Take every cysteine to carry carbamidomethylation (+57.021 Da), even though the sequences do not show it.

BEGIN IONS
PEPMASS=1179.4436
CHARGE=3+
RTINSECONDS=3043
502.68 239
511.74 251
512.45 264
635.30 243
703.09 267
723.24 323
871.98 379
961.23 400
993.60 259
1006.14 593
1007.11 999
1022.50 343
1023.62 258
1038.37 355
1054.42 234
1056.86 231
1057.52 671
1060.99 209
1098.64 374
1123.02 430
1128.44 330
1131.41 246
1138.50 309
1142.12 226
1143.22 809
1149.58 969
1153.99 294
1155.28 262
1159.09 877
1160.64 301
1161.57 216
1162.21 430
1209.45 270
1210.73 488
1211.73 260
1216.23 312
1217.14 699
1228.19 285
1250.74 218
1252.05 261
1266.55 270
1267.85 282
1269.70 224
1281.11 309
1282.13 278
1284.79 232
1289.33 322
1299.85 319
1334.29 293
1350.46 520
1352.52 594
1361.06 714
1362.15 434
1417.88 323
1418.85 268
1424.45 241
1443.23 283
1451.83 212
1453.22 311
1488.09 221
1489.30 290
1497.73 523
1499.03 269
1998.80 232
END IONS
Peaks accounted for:
  511.74 y9++
  635.30 y11++
  703.09 b6
  723.24 y6
  871.98 y15++
  1006.14 y18++
  1022.50 y9
  1023.62 y9 isotope
  1056.86 y19++
  1159.09 y21++
  1216.23 y22++
  1269.70 y11
  1281.11 y23++
  1350.46 b24++
  1361.06 y24++
  1417.88 y25++
  1424.45 b12
  1497.73 y26++
Possible identities: {"CVDGQ(-17.03)CICEDGFTGPDCAELSCPSDCHGHGR": "35%"}
Neutral mass: 3535.309 Da

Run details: Sampled organism(s): Mus musculus. Enzymatic digestion was performed using trypsin. Tandem mass spectra were obtained on Orbitrap Fusion ETD. MS2 resolution: low (0.5 m/z tolerance).